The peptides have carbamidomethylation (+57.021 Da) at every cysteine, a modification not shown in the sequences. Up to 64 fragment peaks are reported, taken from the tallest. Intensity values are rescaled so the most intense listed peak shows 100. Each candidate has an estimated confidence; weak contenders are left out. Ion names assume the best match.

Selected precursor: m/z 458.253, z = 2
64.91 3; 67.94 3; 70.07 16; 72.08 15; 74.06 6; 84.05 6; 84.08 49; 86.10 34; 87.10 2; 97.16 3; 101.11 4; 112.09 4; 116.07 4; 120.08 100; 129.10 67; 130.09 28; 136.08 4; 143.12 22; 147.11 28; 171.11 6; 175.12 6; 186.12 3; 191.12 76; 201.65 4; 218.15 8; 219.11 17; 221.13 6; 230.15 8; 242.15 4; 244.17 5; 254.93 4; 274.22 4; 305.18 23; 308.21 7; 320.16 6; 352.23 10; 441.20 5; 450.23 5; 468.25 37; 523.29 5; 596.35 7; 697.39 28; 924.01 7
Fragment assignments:
* 74.06 = immonium T
* 84.08 = immonium K-17
* 101.11 = immonium K
* 120.08 = immonium F
* 129.10 = y1-18
* 130.09 = y1-17
* 136.08 = immonium Y
* 147.11 = y1
* 191.12 = a2
* 218.15 = y2
* 219.11 = b2
* 230.15 = internal TK
* 305.18 = y3
* 320.16 = b3
* 450.23 = y4-18
* 468.25 = y4
* 596.35 = y5
* 697.39 = y6
Possible peptides:
  AFTKYSAK | 0.99
Mods: none
Formula: C43H66N10O12
Calculated monoisotopic mass: 914.4862 Da
Share of listed intensity explained: 73%
Backbone bonds with an ion: 6 of 7
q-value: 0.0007
Protein's organism: Saccharomyces cerevisiae
Measured neutral mass: 914.491 Da
Stretches of unproven order: A1-F2

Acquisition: The analysed material came from Saccharomyces cerevisiae. Conditions of this sample: strain: S288C (BY4741); material: cells; extract: anti-MYC immunoprecipitate. The peptides come from proteins digested with trypsin. Data were collected on Q Exactive HF.